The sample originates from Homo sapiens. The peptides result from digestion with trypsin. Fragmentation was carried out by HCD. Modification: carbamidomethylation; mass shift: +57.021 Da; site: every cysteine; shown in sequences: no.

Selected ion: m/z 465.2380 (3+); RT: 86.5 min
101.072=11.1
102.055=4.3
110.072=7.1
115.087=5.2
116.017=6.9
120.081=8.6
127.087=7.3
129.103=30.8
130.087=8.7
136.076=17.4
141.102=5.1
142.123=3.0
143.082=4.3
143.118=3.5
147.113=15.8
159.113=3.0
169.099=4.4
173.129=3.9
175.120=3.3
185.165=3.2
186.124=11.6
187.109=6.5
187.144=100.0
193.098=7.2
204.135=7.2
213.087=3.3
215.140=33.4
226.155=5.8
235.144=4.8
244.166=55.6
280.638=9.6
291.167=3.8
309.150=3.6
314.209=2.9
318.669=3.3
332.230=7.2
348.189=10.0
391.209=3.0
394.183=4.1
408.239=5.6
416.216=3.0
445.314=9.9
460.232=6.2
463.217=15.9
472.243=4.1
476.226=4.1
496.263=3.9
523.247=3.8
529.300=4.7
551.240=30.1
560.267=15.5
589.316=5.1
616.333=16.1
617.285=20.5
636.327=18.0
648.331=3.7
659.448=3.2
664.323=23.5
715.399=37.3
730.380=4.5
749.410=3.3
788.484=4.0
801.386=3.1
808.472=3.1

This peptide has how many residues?
Residues: 13.

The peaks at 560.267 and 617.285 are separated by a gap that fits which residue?
The separation is 57.018, consistent with glycine (G) at residue mass 57.021.

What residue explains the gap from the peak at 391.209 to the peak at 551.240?
A gap of 160.031 fits cysteine (C) with carbamidomethylation, residue mass 160.031.

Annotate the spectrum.
147.113 y1; 204.135 y2; 291.167 y3; 348.189 y4; 463.217 y5; 560.267 y6; 280.638 y6^2+; 617.285 y7; 309.150 y7^2+; 730.380 y8; 391.209 b3; 551.240 b4; 664.323 b5; 129.103 y1-H2O; 130.087 y1-NH3; 186.124 y2-H2O; 187.109 y2-NH3; 523.247 a4; 636.327 a5; 120.081 immonium F

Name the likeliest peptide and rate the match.
* RFSCIIGPN(+0.98)GSGK (99%)

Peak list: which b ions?
b3, b4 and b5.

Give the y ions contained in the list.
y1, y2, y3, y4, y5, y6, y7 and y8.

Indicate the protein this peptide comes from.
Structural maintenance of chromosomes protein 4 (SMC4, Q9NTJ3), residues 107 to 119.

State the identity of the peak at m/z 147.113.
The m/z 147.113 peak is y1, meaning the last residue (K), charge 1+.